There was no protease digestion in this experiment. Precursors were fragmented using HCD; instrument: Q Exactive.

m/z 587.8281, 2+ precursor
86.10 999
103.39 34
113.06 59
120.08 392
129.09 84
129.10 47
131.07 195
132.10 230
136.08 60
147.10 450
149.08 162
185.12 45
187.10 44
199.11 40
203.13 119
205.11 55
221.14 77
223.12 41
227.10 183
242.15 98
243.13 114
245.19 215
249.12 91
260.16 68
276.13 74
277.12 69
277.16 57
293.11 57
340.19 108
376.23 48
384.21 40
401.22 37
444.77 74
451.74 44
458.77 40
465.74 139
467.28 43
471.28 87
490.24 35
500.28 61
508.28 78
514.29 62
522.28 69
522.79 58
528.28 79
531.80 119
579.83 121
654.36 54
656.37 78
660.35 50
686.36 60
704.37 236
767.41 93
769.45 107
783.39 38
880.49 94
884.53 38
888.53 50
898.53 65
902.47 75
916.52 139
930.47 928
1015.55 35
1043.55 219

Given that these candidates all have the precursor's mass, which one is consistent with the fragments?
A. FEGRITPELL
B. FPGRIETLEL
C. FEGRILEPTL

Choose A, FEGRITPELL. The number of matched b and y ions is 13 for A, 5 for B and 7 for C.

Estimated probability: 0.99
Annotated peaks:
132.10	y1
245.19	y2
471.28	y4
898.53	y8
514.29	y9++
277.12	b2
490.24	b4
704.37	b6
401.22	b7++
930.47	b8
465.74	b8++
1043.55	b9
522.28	b9++
686.36	b6-H2O
249.12	a2
902.47	a8
199.11	internal TP
227.10	internal PE
243.13	internal EL
340.19	internal PEL
86.10	L/I immonium
120.08	F immonium
Probably co-isolated: RELEKLFQL [z=2] - y2 260.16, b4 528.28, b5 656.37, b6 769.45, b7 916.52